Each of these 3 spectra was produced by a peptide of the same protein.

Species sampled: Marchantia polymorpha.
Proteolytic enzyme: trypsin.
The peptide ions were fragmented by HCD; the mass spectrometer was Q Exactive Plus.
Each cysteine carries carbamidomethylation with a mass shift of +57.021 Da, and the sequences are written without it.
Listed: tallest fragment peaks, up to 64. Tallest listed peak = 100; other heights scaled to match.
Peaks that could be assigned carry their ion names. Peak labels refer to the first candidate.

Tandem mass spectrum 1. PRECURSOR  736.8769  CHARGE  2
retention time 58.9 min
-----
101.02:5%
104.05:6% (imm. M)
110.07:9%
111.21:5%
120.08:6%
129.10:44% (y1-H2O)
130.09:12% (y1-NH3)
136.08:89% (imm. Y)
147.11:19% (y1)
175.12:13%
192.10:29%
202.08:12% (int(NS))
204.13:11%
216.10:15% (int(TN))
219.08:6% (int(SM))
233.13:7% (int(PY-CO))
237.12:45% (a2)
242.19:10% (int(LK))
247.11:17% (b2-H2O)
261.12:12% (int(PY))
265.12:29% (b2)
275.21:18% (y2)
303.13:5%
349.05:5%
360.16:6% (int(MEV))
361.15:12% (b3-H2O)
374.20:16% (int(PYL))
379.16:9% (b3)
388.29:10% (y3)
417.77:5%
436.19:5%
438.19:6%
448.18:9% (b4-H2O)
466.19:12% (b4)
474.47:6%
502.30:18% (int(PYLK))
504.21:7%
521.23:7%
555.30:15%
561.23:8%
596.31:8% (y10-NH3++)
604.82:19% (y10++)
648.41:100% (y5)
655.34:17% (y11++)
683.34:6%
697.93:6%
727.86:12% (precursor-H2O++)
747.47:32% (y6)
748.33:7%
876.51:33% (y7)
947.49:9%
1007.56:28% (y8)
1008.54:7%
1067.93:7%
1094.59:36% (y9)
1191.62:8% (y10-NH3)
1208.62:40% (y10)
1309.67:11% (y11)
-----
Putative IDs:
1. YTNSMEVPYLKK 99%

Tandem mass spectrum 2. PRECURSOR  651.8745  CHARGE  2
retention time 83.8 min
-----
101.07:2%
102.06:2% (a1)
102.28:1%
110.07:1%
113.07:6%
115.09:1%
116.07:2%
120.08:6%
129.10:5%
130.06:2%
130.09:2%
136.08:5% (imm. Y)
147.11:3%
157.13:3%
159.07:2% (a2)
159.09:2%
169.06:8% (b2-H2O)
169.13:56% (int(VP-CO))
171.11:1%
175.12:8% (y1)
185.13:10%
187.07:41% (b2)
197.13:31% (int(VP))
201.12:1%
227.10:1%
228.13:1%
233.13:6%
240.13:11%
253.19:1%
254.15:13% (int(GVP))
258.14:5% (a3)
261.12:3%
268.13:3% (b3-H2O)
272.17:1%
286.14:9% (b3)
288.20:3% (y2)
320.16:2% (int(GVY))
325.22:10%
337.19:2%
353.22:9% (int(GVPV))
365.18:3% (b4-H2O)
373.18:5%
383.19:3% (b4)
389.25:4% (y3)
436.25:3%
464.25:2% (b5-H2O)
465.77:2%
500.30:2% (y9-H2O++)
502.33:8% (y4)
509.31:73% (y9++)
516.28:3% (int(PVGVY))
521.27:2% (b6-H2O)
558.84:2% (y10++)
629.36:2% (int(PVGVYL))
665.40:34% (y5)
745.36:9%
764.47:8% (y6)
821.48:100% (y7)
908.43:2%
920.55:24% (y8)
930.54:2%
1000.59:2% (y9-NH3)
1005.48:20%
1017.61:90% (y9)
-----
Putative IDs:
1. EGVPVGVYLTLR 99%

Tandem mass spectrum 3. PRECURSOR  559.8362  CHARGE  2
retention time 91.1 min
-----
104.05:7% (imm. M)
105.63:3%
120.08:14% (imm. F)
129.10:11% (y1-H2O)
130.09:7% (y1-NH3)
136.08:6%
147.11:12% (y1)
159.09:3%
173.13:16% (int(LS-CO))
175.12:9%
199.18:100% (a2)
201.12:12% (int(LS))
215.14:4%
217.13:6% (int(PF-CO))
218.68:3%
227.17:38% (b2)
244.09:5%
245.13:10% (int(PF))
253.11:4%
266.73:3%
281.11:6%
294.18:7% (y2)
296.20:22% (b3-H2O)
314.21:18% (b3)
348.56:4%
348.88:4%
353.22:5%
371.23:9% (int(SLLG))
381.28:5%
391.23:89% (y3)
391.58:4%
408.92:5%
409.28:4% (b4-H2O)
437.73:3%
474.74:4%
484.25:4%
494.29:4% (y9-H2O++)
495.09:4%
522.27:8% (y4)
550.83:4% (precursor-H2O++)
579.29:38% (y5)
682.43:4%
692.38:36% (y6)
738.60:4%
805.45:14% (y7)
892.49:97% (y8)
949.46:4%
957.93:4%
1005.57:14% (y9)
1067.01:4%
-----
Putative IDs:
1. LLSLLGMPFK 99%

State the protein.
Large ribosomal subunit protein uL5c (AXG93_3256s1100, A0A176VLP2).

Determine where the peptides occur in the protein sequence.
YTNSMEVPYLKK (106-117), EGVPVGVYLTLR (165-176), LLSLLGMPFK (253-262).

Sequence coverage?
Covered residues: 34/287 (12%).